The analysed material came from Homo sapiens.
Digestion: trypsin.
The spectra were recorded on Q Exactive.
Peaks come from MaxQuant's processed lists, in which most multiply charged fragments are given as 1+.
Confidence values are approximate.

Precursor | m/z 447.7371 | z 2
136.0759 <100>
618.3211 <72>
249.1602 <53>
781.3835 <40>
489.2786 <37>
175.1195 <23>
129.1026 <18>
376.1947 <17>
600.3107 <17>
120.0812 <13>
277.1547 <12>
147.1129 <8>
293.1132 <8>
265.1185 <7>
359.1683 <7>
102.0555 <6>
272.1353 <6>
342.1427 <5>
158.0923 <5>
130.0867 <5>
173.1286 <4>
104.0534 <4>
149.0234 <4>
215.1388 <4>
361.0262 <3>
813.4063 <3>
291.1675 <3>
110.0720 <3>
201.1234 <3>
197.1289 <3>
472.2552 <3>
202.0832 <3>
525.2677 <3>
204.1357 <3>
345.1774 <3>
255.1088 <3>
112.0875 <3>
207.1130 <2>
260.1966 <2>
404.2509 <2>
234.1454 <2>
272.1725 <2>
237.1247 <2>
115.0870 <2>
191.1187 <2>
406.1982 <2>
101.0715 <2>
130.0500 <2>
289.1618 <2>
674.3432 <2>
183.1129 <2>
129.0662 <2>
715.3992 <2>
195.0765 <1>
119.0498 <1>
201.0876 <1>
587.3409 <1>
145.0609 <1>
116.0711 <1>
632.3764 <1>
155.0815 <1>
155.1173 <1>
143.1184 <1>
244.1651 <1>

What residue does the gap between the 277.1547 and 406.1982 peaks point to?
Difference 129.0435, in line with glutamate (E) (residue mass 129.0426).

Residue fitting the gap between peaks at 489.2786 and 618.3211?
The separation is 129.0425, consistent with glutamate (E) at residue mass 129.0426.

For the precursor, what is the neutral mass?
Result 893.460 Da; calc: (m/z − 1.00728) × 2.

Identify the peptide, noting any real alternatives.
IYEISNR
Confidence: secure, 99%

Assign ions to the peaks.
136.0759 immonium Y, 618.3211 y5, 249.1602 a2, 781.3835 y6, 489.2786 y4, 175.1195 y1, 376.1947 y3, 600.3107 y5-H2O, 277.1547 b2, 293.1132 internal YE, 265.1185 internal YE-CO, 359.1683 y3-NH3, 102.0555 immonium E, 272.1353 y2-NH3, 158.0923 y1-NH3, 173.1286 internal IS-CO, 201.1234 internal IS, 472.2552 y4-NH3, 202.0832 internal SN, 112.0875 immonium R-NH3, 406.1982 b3, 289.1618 y2, 183.1129 internal IS-H2O

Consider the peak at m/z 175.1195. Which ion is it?
The ion observed at m/z 175.1195 is y1. It represents the last residue (R), charge 1+.